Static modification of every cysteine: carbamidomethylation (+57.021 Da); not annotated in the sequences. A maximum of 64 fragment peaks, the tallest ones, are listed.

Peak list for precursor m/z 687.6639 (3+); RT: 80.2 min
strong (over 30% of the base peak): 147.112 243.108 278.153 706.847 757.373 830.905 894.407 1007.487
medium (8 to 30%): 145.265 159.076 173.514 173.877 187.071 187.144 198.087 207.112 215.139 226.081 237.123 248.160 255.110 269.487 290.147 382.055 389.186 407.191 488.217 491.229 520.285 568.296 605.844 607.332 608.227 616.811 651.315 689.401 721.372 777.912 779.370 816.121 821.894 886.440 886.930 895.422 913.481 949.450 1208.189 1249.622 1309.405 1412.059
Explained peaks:
y1	147.112
b2	159.076
int NQ	243.108
b3-H2O	255.110
y2	278.153
y3-H2O	389.186
y3	407.191
int LDQM	488.217
y4	520.285
y9^2+	568.296
y10-NH3^2+	616.811
y5	651.315
y11^2+	706.847
y12^2+	757.373
y6	779.370
y13-H2O^2+	821.894
y13^2+	830.905
y7	894.407
y8	1007.487
y10	1249.622
Likeliest peptide: GTNQFTYNKLDQMIEMK - very strong
Elemental formula: C89H141N23O29S2
Monoisotopic mass: 2059.9707 Da
Matched intensity: 61%
Backbone bonds with an ion: 14 of 16
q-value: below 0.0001
Source protein: tRNA nuclease WapA (wapA, Q07833)
Organism: Bacillus subtilis
Order not shown by the fragments: G1-T2, N3-Q4

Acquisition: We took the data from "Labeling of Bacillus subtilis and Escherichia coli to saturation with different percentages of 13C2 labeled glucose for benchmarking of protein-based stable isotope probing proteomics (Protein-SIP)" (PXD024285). The study's record names Escherichia coli and Bacillus subtilis subsp. subtilis 6051-HGW. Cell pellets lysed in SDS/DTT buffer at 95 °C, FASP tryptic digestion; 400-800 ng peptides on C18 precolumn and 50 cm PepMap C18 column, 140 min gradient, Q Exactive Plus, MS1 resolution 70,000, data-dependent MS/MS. Recorded for this sample: strain: ATCC 6051; material: cells; medium: Bacillus minimal medium with glucose; treatment: glucose-2-13C labeling; dose: 0% 13C2 glucose (natural abundance). Digestion was done with trypsin. The fragmentation method was HCD, and the measurements were made on Q Exactive Plus.